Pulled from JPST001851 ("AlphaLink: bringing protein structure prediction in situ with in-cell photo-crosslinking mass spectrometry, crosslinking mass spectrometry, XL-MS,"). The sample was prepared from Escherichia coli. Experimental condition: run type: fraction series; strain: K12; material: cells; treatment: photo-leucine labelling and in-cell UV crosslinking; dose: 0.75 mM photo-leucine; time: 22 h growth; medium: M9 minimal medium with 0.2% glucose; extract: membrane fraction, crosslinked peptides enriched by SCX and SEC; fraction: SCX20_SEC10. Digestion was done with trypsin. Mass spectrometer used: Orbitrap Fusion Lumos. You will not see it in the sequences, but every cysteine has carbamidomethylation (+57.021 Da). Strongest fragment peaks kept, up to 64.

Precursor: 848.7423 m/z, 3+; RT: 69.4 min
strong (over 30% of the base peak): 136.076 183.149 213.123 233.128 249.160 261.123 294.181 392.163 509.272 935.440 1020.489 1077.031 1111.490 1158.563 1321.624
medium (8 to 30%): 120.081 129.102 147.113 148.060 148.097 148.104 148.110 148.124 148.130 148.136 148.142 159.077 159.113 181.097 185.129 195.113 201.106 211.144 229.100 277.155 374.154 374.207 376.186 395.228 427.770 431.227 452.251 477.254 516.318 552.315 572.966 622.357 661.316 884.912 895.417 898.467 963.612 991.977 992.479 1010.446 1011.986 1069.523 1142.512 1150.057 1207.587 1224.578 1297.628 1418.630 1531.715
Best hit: MPYIGLTGSYRYEDFELGGTFK
Chance of being right: 99%
Modifications: none
Formula: C118H170N26O35S
Intensity explained: 59%
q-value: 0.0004
Protein match: Protease 7 (ompT, P58603)
Species: Escherichia coli
Precursor neutral mass: 2543.205 Da
Order not fixed by the main ion series: M1-P2, G8-E13, F15-E16
Peak annotations: Imm-F 120.081, y1-H2O 129.102, Imm-Y 136.076, y1 147.113, int TG 159.077, a2 201.106, b2 229.100, int PY-CO 233.128, int PY 261.123, y2-NH3 277.155, y2 294.181, b3-H2O 374.154, int PYI 374.207, b3 392.163, y3 395.228, int PYIG 431.227, y4 452.251, y5 509.272, y6 622.357, y15²⁺ 884.912, y8 898.467, y16²⁺ 935.440, y17²⁺ 991.977, y17²⁺ iso1 992.479, y18²⁺ 1020.489, y19²⁺ 1077.031, y20-NH3²⁺ 1150.057, y20²⁺ 1158.563, b13 1531.715